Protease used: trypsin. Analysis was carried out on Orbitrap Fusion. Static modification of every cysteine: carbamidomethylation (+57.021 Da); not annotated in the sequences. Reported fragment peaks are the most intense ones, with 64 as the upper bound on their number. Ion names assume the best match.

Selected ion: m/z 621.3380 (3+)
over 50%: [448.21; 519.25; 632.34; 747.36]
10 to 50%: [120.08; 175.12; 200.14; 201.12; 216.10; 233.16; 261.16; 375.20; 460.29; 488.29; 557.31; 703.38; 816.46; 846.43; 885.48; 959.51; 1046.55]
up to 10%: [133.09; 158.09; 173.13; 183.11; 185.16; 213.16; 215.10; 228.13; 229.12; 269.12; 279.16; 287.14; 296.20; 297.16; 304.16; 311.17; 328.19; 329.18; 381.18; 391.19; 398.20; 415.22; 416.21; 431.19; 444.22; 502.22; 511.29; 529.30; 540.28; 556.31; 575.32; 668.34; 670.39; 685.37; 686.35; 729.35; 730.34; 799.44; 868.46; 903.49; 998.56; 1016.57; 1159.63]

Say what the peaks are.
175.12 [y1 +R] | 304.16 [y2 +E] | 391.19 [y3 +S] | 448.21 [y4 +G] | 519.25 [y5 +A] | 632.34 [y6 +L] | 747.36 [y7 +D] | 846.43 [y8 +V] | 959.51 [y9 +L] | 1046.55 [y10 +S] | 1159.63 [y11 +L] | 261.16 [b2 +FL] | 375.20 [b3 +N] | 488.29 [b4 +I] | 575.32 [b5 +S] | 703.38 [b6 +Q] | 816.46 [b7 +L] | 903.49 [b8 +S] | 1016.57 [b9 +L] | 158.09 [y1-NH3] | 287.14 [y2-NH3] | 431.19 [y4-NH3] | 216.10 [y4-NH3^2+] | 502.22 [y5-NH3] | 729.35 [y7-H2O] | 730.34 [y7-NH3] | 557.31 [b5-H2O] | 685.37 [b6-H2O] | 686.35 [b6-NH3] | 799.44 [b7-NH3] | 885.48 [b8-H2O] | 998.56 [b9-H2O] | 233.16 [a2] | 460.29 [a4] | 173.13 [IS-CO internal] | 183.11 [IS-H2O internal] | 185.16 [LV-CO internal] | 200.14 [LN-CO internal] | 201.12 [IS internal] | 213.16 [LV internal] | 215.10 [VD internal] | 228.13 [LN internal] | 229.12 [DL internal] | 311.17 [ISQ-H2O internal] | 328.19 [LVD internal] | 329.18 [ISQ internal] | 415.22 [SLVD internal] | 416.21 [SQLS internal] | 120.08 [imm(F)]

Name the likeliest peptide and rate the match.
FLNISQLSLVDLAGSER, 99%

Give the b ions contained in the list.
b2, b3, b4, b5, b6, b7, b8 and b9.

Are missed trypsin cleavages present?
No site was missed.

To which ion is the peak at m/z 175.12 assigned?
For m/z 175.12, the assignment is y1: the last residue (R), charge 1+.